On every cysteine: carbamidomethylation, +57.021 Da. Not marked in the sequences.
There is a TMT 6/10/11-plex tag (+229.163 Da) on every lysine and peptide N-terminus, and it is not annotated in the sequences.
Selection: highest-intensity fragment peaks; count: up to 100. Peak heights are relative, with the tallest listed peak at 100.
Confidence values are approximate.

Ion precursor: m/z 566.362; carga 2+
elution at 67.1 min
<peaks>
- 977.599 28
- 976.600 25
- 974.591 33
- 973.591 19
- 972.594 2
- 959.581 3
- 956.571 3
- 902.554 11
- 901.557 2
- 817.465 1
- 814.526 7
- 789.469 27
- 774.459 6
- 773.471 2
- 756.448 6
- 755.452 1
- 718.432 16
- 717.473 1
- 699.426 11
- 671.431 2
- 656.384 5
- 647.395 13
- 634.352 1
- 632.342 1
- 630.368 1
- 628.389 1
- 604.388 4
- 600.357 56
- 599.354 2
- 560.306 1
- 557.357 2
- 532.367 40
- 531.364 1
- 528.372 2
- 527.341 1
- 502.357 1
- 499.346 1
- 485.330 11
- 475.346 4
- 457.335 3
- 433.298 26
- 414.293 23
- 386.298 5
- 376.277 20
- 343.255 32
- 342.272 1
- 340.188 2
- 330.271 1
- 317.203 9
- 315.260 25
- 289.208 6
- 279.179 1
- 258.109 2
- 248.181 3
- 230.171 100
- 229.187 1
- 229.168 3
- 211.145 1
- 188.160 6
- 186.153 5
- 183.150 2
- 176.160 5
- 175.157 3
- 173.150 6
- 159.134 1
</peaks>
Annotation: 376.277 = y1+, 433.298 = y2+, 532.367 = y3+, 647.395 = y4+, 718.432 = y5+, 789.469 = y6+, 343.255 = b1+, 414.293 = b2+, 485.330 = b3+, 600.357 = b4+, 699.426 = b5+, 756.448 = b6+, 630.368 = y4-NH3+, 315.260 = a1+, 386.298 = a2+, 457.335 = a3+, 671.431 = a5+, 557.357 = precursor-H2O++, 258.109 = internal-AAD, 230.171 = tag ion
Peptide: LAADVGK (0.99)
PTMs: only the fixed ones
Elemental formula: C45[13C]8H92N10[15N]2O14
Calculated monoisotopic mass: 1130.7065 Da
Share of listed intensity explained: 65%
Backbone bonds with an ion: 6 of 6
Measured neutral mass: 1130.709 Da
Order taken from the database: none

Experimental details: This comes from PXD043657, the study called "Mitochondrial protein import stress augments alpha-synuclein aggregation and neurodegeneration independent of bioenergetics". The sample originates from Mus musculus. Sample details: material: spinal cord, Triton X-100 insoluble fraction; extract: 0.5% Triton X-100 insoluble fraction. Cleavage enzyme: trypsin. The instrument in this experiment was Orbitrap Fusion Lumos.